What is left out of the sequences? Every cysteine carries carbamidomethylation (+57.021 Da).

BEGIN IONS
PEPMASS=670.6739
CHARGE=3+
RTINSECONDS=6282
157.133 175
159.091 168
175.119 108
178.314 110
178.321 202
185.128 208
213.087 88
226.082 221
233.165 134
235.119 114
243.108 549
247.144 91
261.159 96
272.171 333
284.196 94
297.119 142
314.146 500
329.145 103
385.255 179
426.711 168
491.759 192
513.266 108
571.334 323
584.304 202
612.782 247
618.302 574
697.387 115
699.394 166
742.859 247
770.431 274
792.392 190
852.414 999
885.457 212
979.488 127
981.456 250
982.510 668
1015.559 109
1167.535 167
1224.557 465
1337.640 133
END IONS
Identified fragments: y_1 175.12, y_5 618.30, y_7 852.41, y_7^2 426.71, y_8 981.46, y_9 1167.54, y_10 1224.56, y_10^2 612.78, y_11 1337.64, y_12^2 742.86, y_13^2 792.39, b_2 243.11, b_3 314.15, b_2-17 226.08, b_3-17 297.12, internal AI-28 157.13, internal AI 185.13, internal FL-28 233.17, internal PH 235.12, internal VF 247.14, internal FL 261.16, internal AIV 284.20, immonium W 159.09
Sequence: NQAIVFLGWEPHPMNTR - confident, 99%
Molecular formula: C91H136N26O24S | Calculated mass: 2008.9942 Da | Mass error: +2.8 ppm | Bonds covered: 11 of 16 | Neutral mass: 2009.000 Da

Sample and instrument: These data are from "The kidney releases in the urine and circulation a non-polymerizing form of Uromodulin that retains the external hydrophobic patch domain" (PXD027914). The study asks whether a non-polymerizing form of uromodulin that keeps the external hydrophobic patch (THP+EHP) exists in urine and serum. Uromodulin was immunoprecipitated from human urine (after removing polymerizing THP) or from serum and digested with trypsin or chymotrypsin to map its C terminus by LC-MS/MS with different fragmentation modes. Sample details: organism: Homo sapiens; method: Orbitrap Fusion Lumos, trypsin digest, EThcD. Digestion: trypsin. Ion dissociation was performed by HCD.